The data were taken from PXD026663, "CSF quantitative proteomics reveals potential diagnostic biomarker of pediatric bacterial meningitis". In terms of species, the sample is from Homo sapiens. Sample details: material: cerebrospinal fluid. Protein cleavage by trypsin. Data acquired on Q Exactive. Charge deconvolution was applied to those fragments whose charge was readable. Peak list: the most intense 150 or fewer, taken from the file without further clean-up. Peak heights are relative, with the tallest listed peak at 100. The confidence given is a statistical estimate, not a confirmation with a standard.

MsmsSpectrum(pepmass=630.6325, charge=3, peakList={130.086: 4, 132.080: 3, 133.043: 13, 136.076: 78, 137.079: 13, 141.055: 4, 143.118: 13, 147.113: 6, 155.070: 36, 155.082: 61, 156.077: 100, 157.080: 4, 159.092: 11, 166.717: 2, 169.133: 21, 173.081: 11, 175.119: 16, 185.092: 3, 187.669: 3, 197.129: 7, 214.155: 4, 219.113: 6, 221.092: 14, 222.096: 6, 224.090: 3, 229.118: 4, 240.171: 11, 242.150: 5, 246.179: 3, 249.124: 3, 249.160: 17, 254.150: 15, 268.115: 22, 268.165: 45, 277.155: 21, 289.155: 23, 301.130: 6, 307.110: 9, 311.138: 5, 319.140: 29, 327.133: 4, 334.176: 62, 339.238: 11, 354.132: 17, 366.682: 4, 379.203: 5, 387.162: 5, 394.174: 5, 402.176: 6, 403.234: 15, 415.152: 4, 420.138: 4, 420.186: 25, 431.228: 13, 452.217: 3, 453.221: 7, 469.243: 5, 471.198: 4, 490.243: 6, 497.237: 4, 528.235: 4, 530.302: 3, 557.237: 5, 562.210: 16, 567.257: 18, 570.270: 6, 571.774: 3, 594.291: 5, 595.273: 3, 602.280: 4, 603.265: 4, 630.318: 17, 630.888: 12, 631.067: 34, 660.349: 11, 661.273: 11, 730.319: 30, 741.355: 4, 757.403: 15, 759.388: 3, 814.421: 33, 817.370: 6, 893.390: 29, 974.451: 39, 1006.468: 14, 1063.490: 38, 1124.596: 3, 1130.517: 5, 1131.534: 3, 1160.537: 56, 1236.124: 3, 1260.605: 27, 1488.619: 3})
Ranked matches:
  (+57.02)-LAC(+57.02)C(+57.02)VVGVC(+57.02)GPGLWER 75%
Marked peaks: 175.119 y1, 490.243 y3, 660.349 y5, 757.403 y6, 379.203 y6^2+, 814.421 y7, 974.451 y8, 242.150 b2, 402.176 b3, 562.210 b4, 661.273 b5, 817.370 b7, 143.118 a1, 214.155 a2, 133.043 imm C(cam), 159.092 imm W